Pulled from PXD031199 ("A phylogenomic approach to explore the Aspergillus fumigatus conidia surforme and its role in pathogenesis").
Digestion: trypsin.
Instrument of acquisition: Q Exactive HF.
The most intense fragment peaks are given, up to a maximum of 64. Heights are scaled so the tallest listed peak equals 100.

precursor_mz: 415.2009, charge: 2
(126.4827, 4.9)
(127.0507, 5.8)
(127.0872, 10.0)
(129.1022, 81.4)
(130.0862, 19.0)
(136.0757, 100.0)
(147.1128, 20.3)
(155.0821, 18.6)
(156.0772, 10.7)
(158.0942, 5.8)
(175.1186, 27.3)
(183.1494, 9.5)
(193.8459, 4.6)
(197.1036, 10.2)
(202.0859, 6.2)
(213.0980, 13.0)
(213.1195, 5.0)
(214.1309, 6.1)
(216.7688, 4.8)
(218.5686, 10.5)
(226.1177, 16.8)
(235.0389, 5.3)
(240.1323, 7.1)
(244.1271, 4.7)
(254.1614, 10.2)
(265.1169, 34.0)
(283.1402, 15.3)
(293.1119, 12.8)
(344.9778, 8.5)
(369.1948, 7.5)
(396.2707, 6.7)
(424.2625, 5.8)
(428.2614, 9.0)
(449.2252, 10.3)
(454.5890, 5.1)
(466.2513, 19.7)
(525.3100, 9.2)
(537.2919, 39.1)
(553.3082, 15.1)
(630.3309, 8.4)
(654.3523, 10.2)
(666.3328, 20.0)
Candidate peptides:
* YEAPRHG [99%]
Chemical formula: C36H52N12O11; Monoisotopic mass: 828.3879 Da; Error: -0.7 ppm; Specificity: one end was not made by the enzyme; Order not shown by the fragments: H6-G7
What each peak is: Imm-Y 136.08; y(5) 537.29; a(2) 265.12; y(6) 666.33; y(4) 466.25; y(2) 213.10; b(2) 293.11; y(4)-NH3 449.23; y(3) 369.19